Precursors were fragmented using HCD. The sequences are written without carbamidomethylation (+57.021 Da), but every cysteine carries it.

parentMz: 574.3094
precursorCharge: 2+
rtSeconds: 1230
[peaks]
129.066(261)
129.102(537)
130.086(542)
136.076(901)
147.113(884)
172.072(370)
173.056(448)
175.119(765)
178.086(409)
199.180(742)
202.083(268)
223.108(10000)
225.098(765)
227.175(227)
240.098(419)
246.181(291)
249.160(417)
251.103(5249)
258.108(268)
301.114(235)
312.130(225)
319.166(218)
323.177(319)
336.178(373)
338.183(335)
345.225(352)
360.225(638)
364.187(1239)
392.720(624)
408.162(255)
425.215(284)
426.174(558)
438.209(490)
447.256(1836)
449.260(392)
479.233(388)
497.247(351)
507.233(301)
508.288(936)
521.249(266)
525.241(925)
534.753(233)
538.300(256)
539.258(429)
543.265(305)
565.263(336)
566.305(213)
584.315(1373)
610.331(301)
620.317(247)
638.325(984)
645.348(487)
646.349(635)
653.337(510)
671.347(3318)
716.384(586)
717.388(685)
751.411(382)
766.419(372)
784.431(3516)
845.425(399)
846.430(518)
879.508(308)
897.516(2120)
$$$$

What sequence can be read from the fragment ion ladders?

With a charge of 2+, the precursor at m/z 574.3094 amounts to 1146.604 Da as a neutral molecule.

y ladder (C-terminus first), start = water + proton (19.018):
y1 147.113: +128.095 = K
y2 246.181: +99.068 = V
y3 360.225: +114.044 = N
y4 447.256: +87.031 = S
y5 584.315: +137.059 = H
y6 671.347: +87.032 = S
y7 784.431: +113.084 = L/I
y8 897.516: +113.085 = L/I
From the final y ion to the full peptide (MH+): 250.10 = a gap (could be S + Y, in either order)

b series, read from the N-terminus, beginning at a proton (1.007):
b2 251.103: +250.096 = a gap (could be S + Y, in either order)
b3 364.187: +113.084 = L/I

Putting the steps together: [250.096 Da]LLSHSNVK. This is not a full sequence. Read L as L or I.

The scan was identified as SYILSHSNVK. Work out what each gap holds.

SY weighs 250.095, for the gap of 250.096.
The whole peptide comes to 1146.603 Da, against 1146.604 measured.

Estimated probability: 99%
Explained peaks: 147.11 = y1 +K; 246.18 = y2 +V; 360.23 = y3 +N; 447.26 = y4 +S; 584.32 = y5 +H; 671.35 = y6 +S; 336.18 = y6²⁺; 784.43 = y7 +L; 392.72 = y7²⁺; 897.52 = y8 +I; 449.26 = y8²⁺; 251.10 = b2 +SY; 364.19 = b3 +I; 129.10 = y1-H2O; 130.09 = y1-NH3; 566.31 = y5-H2O; 653.34 = y6-H2O; 766.42 = y7-H2O; 879.51 = y8-H2O; 223.11 = a2; 199.18 = internal IL-CO; 202.08 = internal SN; 225.10 = internal SH; 227.18 = internal IL; 312.13 = internal SHS; 338.18 = internal LSH; 425.22 = internal LSHS; 426.17 = internal SHSN; 438.21 = internal HSNV; 136.08 = imm. Y